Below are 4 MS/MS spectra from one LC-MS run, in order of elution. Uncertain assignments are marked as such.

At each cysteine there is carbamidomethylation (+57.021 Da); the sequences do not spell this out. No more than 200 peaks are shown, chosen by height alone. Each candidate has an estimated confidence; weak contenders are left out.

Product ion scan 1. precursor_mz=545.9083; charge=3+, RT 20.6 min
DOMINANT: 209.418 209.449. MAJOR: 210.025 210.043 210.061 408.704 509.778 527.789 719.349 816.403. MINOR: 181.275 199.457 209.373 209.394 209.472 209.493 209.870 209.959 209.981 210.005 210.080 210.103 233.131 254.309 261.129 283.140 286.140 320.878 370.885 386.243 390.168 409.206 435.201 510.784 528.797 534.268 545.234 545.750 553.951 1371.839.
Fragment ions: 816.403 y7 | 719.349 y6 | 408.704 y7++ | 233.131 a2 | 534.268 y4 | 435.201 y3 | 283.140 internal PGQ | 390.168 b3 | 261.129 b2 | 409.206 y7++ M+1
Call: M(ox)LENDNSPGQVCQK (0.90)
PTMs: oxidation on M1
Protein's organism: Dictyostelium discoideum
Observed mass: 1634.703 Da
Order not shown by the fragments: M1-L2, N4-S7, G9-Q10, C12-K14

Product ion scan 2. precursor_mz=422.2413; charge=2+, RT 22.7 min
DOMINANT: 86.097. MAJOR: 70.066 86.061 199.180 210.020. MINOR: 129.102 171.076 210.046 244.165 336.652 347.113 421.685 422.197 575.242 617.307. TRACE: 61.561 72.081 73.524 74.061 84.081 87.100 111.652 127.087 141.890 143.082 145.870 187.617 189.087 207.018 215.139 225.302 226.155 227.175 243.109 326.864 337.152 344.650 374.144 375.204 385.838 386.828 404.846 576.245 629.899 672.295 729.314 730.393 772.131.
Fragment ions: 86.097 imm(L/I) | 70.066 imm(P) | 199.180 a2 | 244.165 y2 | 617.307 y5 | 129.102 y1-H2O | 226.155 y2-H2O | 730.393 y6 | 84.081 imm(K-NH3) | 375.204 y3 | 87.100 imm(L/I) M+1 | 227.175 b2
Call: IIQNMPK (0.50)
Observed mass: 842.468 Da

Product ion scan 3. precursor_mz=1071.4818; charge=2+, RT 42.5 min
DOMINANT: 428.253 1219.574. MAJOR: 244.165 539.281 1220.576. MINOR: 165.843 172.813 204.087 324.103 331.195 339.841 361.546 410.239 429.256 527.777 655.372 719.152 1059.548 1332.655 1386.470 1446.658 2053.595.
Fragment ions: 428.253 y4 | 1219.574 y10 | 539.281 y5-NH3 | 244.165 y2 | 1220.576 y10 M+1 | 1059.548 y9 | 429.256 y4 M+1 | 331.195 y3 | 1332.655 y11 | 655.372 y6 | 410.239 y4-H2O | 324.103 internal YC
Call: GLYCSDNICQEFVQPSPK (0.90)
PTMs: only the fixed ones
Protein's organism: Dictyostelium discoideum
Observed mass: 2140.949 Da
Order not shown by the fragments: G1-N7, Q10-F12, V13-Q14, P17-K18

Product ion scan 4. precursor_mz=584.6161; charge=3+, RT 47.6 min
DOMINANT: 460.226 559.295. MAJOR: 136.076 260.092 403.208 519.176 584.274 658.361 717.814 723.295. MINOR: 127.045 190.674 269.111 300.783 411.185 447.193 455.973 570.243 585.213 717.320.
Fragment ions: nothing assigned
Call: not identified
Observed mass: 1750.826 Da

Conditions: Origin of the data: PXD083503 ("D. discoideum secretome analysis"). Organism of origin: Dictyostelium discoideum. Sample details: material: culture supernatant (secretome); treatment: starvation; time: 6 h; medium: phosphate buffer-sorbitol with 100 µM CaCl2. The proteins had been digested by trypsin. The spectra were recorded on Q Exactive.